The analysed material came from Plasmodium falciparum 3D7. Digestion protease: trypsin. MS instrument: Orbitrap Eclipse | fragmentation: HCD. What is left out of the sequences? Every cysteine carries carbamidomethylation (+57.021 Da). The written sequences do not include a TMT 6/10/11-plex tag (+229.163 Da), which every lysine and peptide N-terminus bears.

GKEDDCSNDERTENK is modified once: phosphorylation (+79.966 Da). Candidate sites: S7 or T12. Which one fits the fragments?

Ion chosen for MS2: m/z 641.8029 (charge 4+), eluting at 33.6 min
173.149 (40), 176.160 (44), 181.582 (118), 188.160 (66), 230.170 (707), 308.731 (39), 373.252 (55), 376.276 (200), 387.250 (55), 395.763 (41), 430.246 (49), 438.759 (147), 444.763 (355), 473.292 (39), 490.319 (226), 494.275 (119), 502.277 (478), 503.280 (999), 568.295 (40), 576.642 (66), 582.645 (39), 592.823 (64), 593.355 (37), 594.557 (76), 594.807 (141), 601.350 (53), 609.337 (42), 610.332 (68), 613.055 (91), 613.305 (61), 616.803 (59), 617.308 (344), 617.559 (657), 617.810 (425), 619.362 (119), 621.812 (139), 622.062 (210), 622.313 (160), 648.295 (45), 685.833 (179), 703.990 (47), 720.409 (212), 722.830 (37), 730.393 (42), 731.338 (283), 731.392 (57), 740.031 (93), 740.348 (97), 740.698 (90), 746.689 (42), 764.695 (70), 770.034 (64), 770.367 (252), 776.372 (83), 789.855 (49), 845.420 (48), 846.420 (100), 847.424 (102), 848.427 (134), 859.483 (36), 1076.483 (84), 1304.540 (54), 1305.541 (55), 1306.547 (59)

The observation of y6++ at 503.280, y8++ at 617.810 and y4 at 720.409 is consistent with S7 and inconsistent with T12. Localized to S7: GKEDDCS[+79.9663]NDERTENK.

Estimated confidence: 99%
Marked peaks: 230.170 = tag ion; 376.276 = y1; 387.250 = b3++; 430.246 = y5-NH3++; 438.759 = y5++; 444.763 = b4++; 473.292 = y2-NH3; 490.319 = y2; 494.275 = y6-H2O++; 502.277 = b5++; 503.280 = y6++; 601.350 = y3-H2O; 616.803 = b7-H3PO4++; 617.308 = precursor-H3PO4++++; 617.559 = precursor-H3PO4++++ isotope; 617.810 = y8++; 619.362 = y3; 720.409 = y4; 731.338 = b9-H3PO4++; 789.855 = y11-H3PO4++; 859.483 = y5-NH3